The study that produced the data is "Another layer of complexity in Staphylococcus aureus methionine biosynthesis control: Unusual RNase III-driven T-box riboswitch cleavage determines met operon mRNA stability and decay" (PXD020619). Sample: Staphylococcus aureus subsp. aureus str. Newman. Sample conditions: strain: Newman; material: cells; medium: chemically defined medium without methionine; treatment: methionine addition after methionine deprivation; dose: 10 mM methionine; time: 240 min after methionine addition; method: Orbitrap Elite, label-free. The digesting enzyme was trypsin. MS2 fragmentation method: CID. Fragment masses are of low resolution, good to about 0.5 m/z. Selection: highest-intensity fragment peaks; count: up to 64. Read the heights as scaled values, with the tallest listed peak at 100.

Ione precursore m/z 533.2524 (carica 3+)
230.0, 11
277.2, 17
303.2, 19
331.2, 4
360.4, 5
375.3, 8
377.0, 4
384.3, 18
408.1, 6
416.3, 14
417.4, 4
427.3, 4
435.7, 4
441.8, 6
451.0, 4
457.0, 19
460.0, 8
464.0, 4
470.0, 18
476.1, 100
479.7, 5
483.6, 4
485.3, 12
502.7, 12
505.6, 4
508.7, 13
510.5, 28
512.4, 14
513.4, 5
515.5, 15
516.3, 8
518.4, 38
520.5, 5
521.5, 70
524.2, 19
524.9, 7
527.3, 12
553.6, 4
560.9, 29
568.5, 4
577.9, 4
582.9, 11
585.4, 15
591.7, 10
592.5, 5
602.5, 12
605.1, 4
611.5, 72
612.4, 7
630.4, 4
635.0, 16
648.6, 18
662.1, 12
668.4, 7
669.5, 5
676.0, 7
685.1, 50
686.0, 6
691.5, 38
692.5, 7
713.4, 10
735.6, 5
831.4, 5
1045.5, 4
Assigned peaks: 303.2 = y3 +AGR, 277.2 = y5^2+ +HI, 668.4 = y6 +D, 384.3 = y7^2+ +V, 441.8 = y8^2+ +D, 510.5 = y9^2+ +H, 560.9 = y10^2+ +T, 611.5 = y11^2+ +T, 685.1 = y12^2+ +F, 713.4 = y13^2+ +G, 476.1 = y13^3+, 230.0 = b2 +[Carbamidomethyl]-DG, 377.0 = b3 +F, 831.4 = b7, 1045.5 = b9 +VD, 591.7 = b10^2+ +H, 648.6 = b11^2+ +I, 602.5 = y11-H2O^2+, 582.9 = b10-H2O^2+, 416.3 = y4 or b7^2+, 457.0 = b8-H2O^2+ or y12^3+, 527.3 = p-H2O^3+
Best hit: [Carbamidomethyl]-DGFTTHDVDHIAGR (65%); or D[Carbamidomethyl]GFTTHDVDHIAGR (20%)
Source protein: Putative dipeptidase SAV1751 (SAV1751, Q7A2R1) | Position in protein: 56-69 | Taxon: Staphylococcus aureus